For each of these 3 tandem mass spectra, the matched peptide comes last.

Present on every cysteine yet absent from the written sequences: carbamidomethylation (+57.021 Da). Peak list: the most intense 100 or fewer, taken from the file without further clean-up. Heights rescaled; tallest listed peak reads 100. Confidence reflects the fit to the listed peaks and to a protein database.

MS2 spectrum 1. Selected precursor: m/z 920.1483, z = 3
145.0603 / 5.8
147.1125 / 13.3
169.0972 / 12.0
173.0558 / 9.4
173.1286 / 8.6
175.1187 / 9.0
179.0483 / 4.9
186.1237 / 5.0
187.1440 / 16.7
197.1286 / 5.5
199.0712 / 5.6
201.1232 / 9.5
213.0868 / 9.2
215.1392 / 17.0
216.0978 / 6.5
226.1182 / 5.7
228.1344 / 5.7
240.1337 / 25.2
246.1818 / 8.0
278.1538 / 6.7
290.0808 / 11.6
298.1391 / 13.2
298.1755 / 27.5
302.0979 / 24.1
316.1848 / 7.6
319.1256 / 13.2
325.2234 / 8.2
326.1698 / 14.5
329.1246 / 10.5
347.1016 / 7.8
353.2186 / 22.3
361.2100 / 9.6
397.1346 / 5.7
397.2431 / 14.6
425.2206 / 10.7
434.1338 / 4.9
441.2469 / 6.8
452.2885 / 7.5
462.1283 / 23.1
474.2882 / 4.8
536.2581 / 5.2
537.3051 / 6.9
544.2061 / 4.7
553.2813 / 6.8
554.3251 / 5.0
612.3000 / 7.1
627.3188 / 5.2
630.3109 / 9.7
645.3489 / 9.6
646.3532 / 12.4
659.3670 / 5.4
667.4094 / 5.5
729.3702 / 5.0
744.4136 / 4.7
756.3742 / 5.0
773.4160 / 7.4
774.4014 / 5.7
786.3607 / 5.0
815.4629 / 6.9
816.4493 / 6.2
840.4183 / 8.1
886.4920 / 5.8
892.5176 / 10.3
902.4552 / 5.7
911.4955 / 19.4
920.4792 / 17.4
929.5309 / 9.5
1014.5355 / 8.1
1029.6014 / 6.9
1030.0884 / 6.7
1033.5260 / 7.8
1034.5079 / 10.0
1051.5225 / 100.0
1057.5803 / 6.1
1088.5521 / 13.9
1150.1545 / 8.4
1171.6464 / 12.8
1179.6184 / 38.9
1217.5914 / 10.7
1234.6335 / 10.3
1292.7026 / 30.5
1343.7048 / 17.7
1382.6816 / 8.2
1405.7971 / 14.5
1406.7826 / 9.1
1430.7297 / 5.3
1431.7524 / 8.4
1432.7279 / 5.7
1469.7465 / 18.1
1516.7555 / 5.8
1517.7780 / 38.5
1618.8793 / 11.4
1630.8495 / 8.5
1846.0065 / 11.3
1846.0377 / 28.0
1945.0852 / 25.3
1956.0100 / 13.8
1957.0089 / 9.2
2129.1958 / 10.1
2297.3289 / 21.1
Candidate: N(+0.98)GECPAALVGGINVLLKPNTSVQFMK (high, 95%)
Modified residues: deamidation on N1
Matched intensity: 44%
Identified fragments:
a2 145.0603
y1 147.1125
b2 173.0558
int. GGI 228.1344
int. PAA 240.1337
y2 278.1538
b3 302.0979
int. CPA 329.1246
int. GEC 347.1016
int. PAAL 353.2186
y3 425.2206
a4 434.1338
int. KPNT 441.2469
int. PAALV 452.2885
b4 462.1283
y4-NH3 536.2581
y4 553.2813
y13-NH3++ 744.4136
y7 840.4183
y16-NH3++ 886.4920
y19++ 1029.6014
y9-H2O 1033.5260
y9-NH3 1034.5079
y9 1051.5225
y10 1179.6184
y11 1292.7026
y12 1405.7971
y14 1618.8793
y17 1846.0377
y18 1945.0852
y20 2129.1958
y22 2297.3289

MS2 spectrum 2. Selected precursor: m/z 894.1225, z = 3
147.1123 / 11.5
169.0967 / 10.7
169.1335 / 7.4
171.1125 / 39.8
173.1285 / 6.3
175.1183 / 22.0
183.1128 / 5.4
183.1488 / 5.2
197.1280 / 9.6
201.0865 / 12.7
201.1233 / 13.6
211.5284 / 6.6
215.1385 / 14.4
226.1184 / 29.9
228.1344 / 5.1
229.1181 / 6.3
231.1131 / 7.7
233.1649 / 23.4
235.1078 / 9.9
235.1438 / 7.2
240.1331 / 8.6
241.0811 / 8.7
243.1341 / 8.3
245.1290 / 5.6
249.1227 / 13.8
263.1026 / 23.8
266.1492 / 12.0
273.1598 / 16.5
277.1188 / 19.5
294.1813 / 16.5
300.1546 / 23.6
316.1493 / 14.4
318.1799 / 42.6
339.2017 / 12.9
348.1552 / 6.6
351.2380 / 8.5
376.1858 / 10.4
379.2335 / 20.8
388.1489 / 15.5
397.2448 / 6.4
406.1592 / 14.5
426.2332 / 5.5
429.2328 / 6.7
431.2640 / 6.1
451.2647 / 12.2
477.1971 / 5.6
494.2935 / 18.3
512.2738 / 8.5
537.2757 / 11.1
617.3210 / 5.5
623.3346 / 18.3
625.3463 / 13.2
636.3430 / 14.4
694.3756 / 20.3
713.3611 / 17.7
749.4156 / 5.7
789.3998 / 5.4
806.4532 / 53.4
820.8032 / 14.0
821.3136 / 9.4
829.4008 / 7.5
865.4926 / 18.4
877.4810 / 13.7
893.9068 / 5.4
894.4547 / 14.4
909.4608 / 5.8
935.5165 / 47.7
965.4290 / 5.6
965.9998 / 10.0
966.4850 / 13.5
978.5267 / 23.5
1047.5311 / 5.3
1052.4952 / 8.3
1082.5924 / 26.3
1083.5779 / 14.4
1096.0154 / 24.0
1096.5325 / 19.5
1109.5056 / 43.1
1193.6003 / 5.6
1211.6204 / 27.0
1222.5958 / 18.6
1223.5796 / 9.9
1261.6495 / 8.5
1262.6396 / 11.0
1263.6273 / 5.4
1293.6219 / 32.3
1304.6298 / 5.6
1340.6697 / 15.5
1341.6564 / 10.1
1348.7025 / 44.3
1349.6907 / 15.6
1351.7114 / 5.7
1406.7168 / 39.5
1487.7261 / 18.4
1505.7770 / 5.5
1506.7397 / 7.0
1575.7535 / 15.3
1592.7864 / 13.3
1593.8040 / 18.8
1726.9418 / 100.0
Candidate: GIFIFGDPQLSVIALGSHDFDIYR (very high, 99%)
Modified residues: none
Matched intensity: 23%
Protein match: Sphingosine-1-phosphate lyase 1 (Sgpl1, A0A9J7F126)
Identified fragments:
b2 171.1125
y1 175.1183
b3 318.1799
int. PQL 339.2017
int. FDI 376.1858
int. PQLS 426.2332
b4 431.2640
y3 451.2647
y5 713.3611
y7 965.4290
y17++ 965.9998
y8 1052.4952
y9 1109.5056
y10 1222.5958
y11 1293.6219
y12 1406.7168
y13 1505.7770
y14-NH3 1575.7535
y14 1592.7864

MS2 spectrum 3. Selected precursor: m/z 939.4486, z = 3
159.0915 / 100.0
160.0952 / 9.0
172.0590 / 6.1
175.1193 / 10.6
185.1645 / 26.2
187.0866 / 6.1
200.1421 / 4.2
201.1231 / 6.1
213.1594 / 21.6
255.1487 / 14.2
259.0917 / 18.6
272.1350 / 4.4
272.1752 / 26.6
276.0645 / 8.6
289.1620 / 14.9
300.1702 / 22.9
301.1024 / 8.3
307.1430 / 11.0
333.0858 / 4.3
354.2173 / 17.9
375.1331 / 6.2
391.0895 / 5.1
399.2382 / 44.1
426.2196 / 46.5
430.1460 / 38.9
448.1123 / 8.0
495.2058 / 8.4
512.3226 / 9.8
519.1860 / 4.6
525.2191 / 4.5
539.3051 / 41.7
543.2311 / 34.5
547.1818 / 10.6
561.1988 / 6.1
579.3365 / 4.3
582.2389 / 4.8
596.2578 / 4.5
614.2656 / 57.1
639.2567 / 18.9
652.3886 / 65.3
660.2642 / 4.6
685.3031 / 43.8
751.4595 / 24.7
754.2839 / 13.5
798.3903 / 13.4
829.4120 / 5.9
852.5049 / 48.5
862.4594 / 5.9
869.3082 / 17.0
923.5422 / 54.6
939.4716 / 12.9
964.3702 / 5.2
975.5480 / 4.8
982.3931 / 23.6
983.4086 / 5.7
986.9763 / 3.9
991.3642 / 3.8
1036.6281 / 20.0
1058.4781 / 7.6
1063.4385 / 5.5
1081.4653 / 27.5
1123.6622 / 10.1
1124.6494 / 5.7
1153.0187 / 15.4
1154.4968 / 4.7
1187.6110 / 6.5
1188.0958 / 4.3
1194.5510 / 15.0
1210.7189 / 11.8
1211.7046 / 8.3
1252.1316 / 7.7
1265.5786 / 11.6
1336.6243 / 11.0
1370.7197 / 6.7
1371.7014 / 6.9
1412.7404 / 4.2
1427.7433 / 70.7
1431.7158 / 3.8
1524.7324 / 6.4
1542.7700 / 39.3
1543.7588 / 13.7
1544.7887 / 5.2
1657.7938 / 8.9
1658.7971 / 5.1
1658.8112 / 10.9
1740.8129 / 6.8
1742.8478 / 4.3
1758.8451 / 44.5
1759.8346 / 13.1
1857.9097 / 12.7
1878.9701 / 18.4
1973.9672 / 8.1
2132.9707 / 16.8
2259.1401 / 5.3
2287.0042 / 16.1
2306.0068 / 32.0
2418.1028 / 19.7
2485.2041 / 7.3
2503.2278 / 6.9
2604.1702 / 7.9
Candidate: VLWLGDCDVTDN(+0.98)GCSSLATVLLHNR (very high, 99%)
Modified residues: deamidation on N12
Matched intensity: 57%
Protein match: Ribonuclease inhibitor (Rnh1, A0A061IDQ0)
Identified fragments:
imm(W) 159.0915
imm(W) isotope 160.0952
y1 175.1193
a2 185.1645
int. VT 201.1231
b2 213.1594
y2-NH3 272.1350
int. LW-CO 272.1752
int. DC 276.0645
y2 289.1620
int. LW 300.1702
int. GDC 333.0858
int. CDV 375.1331
int. DCD 391.0895
b3 399.2382
y3 426.2196
int. GDCD 448.1123
b4 512.3226
y4 539.3051
y5 652.3886
y6 751.4595
y7 852.5049
y8 923.5422
y18++ 986.9763
y9 1036.6281
y10 1123.6622
y21++ 1153.0187
y12 1370.7197
y13 1427.7433
y14 1542.7700
y15 1657.7938
y15 isotope 1658.7971
y15 isotope 1658.8112
y16 1758.8451
y16 isotope 1759.8346
y17 1857.9097
y19 2132.9707
y21-H2O 2287.0042
y22 2418.1028
y23 2604.1702

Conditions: The sample originates from Cricetulus griseus. Digestion: trypsin. Instrument of acquisition: Q Exactive HF. Where isotope peaks gave a fragment's charge, it was converted to its singly charged m/z.